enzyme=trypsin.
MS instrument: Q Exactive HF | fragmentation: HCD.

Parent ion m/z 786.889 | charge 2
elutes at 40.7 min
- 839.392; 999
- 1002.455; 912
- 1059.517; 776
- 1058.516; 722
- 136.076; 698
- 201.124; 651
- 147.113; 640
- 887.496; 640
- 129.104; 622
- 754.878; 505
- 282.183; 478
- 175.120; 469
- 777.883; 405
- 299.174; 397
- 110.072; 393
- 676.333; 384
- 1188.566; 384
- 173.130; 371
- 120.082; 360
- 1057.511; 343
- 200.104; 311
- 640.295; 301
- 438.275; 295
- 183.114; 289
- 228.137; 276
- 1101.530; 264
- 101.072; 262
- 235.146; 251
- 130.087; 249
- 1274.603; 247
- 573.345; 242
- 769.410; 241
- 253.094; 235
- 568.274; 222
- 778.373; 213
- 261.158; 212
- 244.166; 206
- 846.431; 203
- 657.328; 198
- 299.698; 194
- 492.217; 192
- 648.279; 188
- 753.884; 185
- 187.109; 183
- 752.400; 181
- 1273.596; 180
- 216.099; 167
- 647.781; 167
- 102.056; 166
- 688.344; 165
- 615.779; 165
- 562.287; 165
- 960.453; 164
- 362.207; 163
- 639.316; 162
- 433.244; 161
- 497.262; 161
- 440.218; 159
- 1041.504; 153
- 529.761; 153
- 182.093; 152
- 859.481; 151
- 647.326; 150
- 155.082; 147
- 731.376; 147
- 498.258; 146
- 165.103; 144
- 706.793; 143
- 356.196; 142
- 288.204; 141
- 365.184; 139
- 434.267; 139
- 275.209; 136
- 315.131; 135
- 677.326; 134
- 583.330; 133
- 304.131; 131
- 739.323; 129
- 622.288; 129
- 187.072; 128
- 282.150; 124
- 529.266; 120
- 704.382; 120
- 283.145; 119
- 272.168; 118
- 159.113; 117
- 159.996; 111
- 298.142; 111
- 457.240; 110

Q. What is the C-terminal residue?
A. Lysine (K).

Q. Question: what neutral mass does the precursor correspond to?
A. Take the m/z, subtract 1.00728, multiply what remains by 2, and you get 1571.763 Da.

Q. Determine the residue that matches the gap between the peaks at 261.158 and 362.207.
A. The interval measures 101.049 and matches threonine (T), residue mass 101.048.

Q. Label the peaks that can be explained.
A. 147.11: y1; 261.16: y3; 362.21: y4; 433.24: y5; 562.29: y6; 676.33: y7; 839.39: y8; 1002.46: y9; 1101.53: y10; 1188.57: y11; 129.10: y1-H2O; 130.09: y1-NH3; 187.11: y2-NH3; 440.22: b7-H2O(2+); 777.88: precursor-H2O(2+); 778.37: precursor-NH3(2+); 216.10: int TGG; 315.13: int NEA; 102.06: imm E; 136.08: imm Y

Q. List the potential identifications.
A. DRISVYYNEATGGK
Posterior probability: 0.99

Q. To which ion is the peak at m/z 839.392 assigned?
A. The identity of the m/z 839.392 peak is y8: the last 8 residues (YNEATGGK), charge 1+.

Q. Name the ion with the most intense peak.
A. The peak at m/z 839.392 is the ion y8, which here means the last 8 residues (YNEATGGK), charge 1+.

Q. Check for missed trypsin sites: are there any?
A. 1: after R2.

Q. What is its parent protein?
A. Tubulin beta chain (TUBB, P07437), residues 45 to 58.